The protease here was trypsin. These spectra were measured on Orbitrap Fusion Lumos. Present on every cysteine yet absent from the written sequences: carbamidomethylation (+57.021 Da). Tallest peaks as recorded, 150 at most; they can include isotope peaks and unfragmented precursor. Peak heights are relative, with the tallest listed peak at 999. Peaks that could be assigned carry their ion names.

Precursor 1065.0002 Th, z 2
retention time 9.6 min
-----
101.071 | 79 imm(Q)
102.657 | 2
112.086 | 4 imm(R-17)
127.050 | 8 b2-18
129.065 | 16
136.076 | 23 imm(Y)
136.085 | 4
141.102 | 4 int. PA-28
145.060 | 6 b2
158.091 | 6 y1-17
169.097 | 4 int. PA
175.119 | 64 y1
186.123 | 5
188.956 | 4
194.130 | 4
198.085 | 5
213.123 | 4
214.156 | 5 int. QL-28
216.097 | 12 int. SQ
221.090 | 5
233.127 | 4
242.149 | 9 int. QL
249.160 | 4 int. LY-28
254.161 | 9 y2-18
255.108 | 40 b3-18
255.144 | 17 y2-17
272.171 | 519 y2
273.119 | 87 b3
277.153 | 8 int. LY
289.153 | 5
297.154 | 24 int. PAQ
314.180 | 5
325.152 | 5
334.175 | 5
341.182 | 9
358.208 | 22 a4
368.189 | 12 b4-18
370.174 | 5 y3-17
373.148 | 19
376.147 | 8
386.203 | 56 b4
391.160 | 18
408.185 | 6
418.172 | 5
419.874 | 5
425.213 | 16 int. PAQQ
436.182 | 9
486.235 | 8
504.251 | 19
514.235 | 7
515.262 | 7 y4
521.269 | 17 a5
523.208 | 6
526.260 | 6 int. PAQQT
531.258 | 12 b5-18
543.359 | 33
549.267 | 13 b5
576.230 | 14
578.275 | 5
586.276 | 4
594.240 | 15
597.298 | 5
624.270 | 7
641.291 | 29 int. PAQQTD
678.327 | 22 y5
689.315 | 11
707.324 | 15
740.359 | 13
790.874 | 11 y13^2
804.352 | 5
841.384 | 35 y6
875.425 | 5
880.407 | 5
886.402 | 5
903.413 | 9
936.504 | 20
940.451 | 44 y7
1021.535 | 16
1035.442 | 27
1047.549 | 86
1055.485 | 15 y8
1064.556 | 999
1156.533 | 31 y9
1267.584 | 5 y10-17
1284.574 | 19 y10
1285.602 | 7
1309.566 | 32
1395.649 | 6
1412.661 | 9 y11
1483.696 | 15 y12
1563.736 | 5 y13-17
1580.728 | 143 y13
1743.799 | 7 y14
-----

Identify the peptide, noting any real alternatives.
GSQLYPAQQTDVYYQDPR (confidence 99%)

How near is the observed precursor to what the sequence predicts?
-0.1 ppm, based on a calculated m/z of 1065.0004.

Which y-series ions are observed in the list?
y1, y2, y4, y5, y6, y7, y8, y9, y10, y11, y12, y13 and y14.